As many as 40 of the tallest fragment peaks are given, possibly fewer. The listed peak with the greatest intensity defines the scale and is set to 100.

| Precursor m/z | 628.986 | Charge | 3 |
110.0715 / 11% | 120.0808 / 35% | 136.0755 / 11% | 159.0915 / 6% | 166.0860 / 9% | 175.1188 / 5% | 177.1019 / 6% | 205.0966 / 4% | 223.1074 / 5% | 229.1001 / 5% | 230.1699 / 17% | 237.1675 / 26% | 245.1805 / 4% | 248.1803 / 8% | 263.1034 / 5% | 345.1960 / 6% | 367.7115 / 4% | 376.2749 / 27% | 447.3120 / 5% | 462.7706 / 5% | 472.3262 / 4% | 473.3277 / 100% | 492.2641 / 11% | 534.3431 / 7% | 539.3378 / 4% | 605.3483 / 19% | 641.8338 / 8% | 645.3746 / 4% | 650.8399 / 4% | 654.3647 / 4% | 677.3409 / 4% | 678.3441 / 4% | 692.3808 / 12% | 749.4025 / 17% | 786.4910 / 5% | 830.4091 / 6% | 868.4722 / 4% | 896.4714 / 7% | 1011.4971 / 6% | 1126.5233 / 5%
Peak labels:
- immonium F, 120.0808
- int GF-CO, 177.1019
- int GF, 205.0966
- cleaved tag, 230.1699
- y2²⁺, 237.1675
- int FD, 263.1034
- b1, 345.1960
- y1, 376.2749
- y2, 473.3277
- b2, 492.2641
- b3, 605.3483
- y4, 645.3746
- b4, 692.3808
- b5, 749.4025
- a6, 868.4722
- b6, 896.4714
- b7, 1011.4971
- b8, 1126.5233
Best candidate: [TMT6plex]-DFLSGFDDNGDPK[TMT6plex]
P(correct): 99%
PTMs: a TMT 6/10/11-plex tag on the N-terminus and a TMT 6/10/11-plex tag on K13 | Calculated mass: 1883.9307 Da | Backbone bonds with an ion: 11 of 12 | Protein match: DUF2207 domain-containing protein (DQK91_17735, A0A6P1ZFX4) | Observed mass: 1883.936 Da

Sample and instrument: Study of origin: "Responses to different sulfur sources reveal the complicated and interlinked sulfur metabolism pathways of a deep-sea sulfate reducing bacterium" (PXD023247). Biological source: Oceanidesulfovibrio marinus. Conditions of this sample: run type: fraction series; strain: CS1; material: cells. The proteins had been digested by trypsin. Measured on Q Exactive Plus (HCD).